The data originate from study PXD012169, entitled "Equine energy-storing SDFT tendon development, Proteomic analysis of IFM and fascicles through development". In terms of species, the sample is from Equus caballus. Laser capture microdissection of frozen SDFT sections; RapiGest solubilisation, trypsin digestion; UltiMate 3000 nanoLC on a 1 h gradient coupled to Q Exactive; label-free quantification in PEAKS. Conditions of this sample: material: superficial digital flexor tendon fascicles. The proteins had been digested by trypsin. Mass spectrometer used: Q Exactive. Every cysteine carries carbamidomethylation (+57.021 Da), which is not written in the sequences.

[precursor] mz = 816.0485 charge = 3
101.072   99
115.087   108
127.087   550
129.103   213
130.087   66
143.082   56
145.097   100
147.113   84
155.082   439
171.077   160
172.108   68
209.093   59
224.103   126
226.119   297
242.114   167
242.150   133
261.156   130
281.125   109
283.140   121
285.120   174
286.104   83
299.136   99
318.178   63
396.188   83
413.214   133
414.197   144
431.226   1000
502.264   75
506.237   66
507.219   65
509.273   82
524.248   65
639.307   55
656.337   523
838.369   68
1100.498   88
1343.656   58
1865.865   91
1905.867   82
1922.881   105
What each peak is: 147.113 -> y1+ +K; 261.156 -> y2+ +N; 318.178 -> y3+ +G; 431.226 -> y4+ +P[+15.9949]; 502.264 -> y5+ +A; 656.337 -> y7+ +PG; 1100.498 -> y12+; 1865.865 -> y20+; 1922.881 -> y21+ +G; 155.082 -> b2+ +GP; 242.114 -> b3+ +S; 299.136 -> b4+ +G; 396.188 -> b5+ +P; 524.248 -> b6+ +Q; 838.369 -> b10+; 129.103 -> y1-H2O+; 130.087 -> y1-NH3+; 413.214 -> y4-H2O+; 414.197 -> y4-NH3+; 639.307 -> y7-NH3+; 1905.867 -> y21-NH3+; 224.103 -> b3-H2O+; 281.125 -> b4-H2O+; 506.237 -> b6-H2O+; 507.219 -> b6-NH3+; 127.087 -> a2+; 143.082 -> GP[+15.9949]-CO internal; 171.077 -> GP[+15.9949] internal; 226.119 -> PQ internal; 242.150 -> P[+15.9949]K internal; 283.140 -> GPQ internal; 285.120 -> P[+15.9949]GN internal; 509.273 -> PP[+15.9949]GP[+15.9949]K internal; 101.072 -> immonium Q
ID: GPSGPQGP[+15.9949]SGPP[+15.9949]GP[+15.9949]KGNSGEPGAP[+15.9949]GNK
Reliability: 0.35
Runners-up: GPSGPQGP[+15.9949]SGP[+15.9949]P[+15.9949]GPKGNSGEPGAP[+15.9949]GNK (confidence 0.35)
Measured neutral mass: 2445.124 Da